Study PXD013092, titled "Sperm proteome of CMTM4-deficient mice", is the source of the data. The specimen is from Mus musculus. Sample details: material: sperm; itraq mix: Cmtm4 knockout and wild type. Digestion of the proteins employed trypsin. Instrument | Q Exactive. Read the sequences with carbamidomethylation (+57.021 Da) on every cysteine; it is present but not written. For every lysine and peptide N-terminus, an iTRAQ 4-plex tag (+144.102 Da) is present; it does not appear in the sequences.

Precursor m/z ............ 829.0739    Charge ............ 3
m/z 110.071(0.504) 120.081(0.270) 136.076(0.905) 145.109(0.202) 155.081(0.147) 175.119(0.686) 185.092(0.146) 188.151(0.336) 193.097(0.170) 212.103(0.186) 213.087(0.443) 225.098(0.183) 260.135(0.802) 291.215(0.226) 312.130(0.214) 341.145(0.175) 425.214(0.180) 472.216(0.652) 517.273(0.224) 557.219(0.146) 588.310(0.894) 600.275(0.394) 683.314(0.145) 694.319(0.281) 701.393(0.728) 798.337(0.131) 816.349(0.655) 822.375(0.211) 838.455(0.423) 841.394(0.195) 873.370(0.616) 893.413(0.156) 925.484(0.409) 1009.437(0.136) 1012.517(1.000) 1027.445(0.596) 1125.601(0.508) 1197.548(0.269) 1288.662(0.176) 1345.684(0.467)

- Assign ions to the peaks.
  175.119: y1 +R
517.273: y4 +NVE
588.310: y5 +A
701.393: y6 +I
838.455: y7 +H
925.484: y8 +S
1012.517: y9 +S
1125.601: y10 +L
1288.662: y11 +Y
1345.684: y12 +G
260.135: b1 +D
472.216: b3 +PD
600.275: b4 +Q
816.349: b6 +TD
873.370: b7 +G
1027.445: b9 +PG
1197.548: b11 +LG
683.314: b5-H2O
798.337: b6-H2O
1009.437: b9-H2O
155.081: int GP
185.092: int PD-CO
212.103: int GPG
213.087: int PD
225.098: int SH
312.130: int SSH
341.145: int PDQ
425.214: int LSSH
557.219: int PDQTD
110.071: immonium H
136.076: immonium Y
145.109: cleaved tag

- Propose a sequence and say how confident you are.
  * DPDQTDGPGLGYLSSHIANVER (prob. 0.99)

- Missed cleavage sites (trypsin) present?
  The peptide contains none.

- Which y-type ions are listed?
  y1, y4, y5, y6, y7, y8, y9, y10, y11 and y12.